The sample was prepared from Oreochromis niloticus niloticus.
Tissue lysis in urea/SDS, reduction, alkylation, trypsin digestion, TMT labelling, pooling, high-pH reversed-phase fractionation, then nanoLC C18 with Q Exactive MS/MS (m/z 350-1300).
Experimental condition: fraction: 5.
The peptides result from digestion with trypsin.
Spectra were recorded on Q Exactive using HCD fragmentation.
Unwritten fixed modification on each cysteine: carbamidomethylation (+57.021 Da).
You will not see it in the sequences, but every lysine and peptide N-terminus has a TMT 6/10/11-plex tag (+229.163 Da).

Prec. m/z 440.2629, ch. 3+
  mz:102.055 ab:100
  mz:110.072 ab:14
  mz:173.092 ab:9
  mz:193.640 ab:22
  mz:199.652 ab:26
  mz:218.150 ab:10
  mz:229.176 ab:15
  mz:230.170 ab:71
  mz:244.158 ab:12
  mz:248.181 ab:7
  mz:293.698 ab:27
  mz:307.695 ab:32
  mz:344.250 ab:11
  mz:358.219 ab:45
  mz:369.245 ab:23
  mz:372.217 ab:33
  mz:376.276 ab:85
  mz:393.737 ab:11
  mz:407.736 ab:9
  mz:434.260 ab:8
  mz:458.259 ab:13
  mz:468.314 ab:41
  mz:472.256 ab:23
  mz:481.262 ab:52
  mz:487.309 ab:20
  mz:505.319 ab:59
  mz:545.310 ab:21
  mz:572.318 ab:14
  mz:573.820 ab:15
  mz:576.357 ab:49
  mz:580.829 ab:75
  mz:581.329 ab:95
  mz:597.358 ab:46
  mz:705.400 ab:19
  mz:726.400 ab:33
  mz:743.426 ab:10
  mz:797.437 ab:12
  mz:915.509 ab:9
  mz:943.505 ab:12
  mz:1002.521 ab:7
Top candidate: RVEEAEK
Probability: 0.99
Mods: only the fixed ones; Formula: C51[13C]8H101N13[15N]2O18; Theoretical neutral mass: 1317.7658 Da; Matched intensity: 60%; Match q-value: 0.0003
Interpreted peaks:
y1 +K	376.276
y2 +E	505.319
y3 +A	576.357
y4 +E	705.400
b1²⁺ +R	193.640
b3²⁺ +VE	307.695
b4 +E	743.426
b4²⁺	372.217
b5²⁺ +A	407.736
b6 +E	943.505
b6²⁺	472.256
y2-H2O	487.309
y2-H2O²⁺	244.158
y6-H2O	915.509
y6-H2O²⁺	458.259
b2-NH3	468.314
b3-NH3	597.358
b4-NH3	726.400
b5-NH3	797.437
prec-H2O³⁺	434.260
imm. E	102.055
whole tag	230.170